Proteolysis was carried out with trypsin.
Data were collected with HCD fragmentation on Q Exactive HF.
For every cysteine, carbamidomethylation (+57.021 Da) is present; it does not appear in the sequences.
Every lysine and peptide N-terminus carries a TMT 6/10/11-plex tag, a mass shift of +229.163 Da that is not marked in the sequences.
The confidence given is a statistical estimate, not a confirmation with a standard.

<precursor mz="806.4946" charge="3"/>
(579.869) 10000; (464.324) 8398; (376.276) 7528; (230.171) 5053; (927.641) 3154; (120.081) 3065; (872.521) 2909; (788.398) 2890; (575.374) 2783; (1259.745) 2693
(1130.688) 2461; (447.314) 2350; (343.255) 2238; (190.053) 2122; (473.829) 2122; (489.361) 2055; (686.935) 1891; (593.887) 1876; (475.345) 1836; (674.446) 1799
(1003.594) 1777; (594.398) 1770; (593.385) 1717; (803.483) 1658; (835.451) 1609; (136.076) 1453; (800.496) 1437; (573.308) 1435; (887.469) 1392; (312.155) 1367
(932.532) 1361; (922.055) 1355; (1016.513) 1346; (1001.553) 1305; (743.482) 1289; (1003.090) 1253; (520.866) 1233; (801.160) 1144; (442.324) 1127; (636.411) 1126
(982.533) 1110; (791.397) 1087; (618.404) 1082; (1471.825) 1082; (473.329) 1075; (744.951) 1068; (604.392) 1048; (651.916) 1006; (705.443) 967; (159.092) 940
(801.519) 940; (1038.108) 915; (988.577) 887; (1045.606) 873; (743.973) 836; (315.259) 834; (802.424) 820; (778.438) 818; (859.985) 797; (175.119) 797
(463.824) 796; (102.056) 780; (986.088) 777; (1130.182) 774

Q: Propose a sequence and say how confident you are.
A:
* LVFKPDLTLEEVQAK (confident, 99%)

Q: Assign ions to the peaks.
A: 102.056 is Imm-E; 120.081 is Imm-F; 230.171 is tag ion; 315.259 is a1; 343.255 is b1; 376.276 is y1; 442.324 is b2; 447.314 is y2; 473.829 is b4++; 575.374 is y3; 579.869 is b6++; 636.411 is b7++; 674.446 is y4; 686.935 is b8++; 743.482 is b9++; 800.496 is precursor-H2O+++; 803.483 is y5; 872.521 is b11++; 922.055 is b12++; 932.532 is y6; 986.088 is b13++; 988.577 is y13++; 1038.108 is y14++; 1045.606 is y7; 1259.745 is y9; 1471.825 is y11

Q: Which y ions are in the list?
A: y1, y2, y3, y4, y5, y6, y7, y9, y11, y13 and y14.

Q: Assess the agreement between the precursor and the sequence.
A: The calculated m/z comes out at 806.4923, for an error of +2.9 ppm.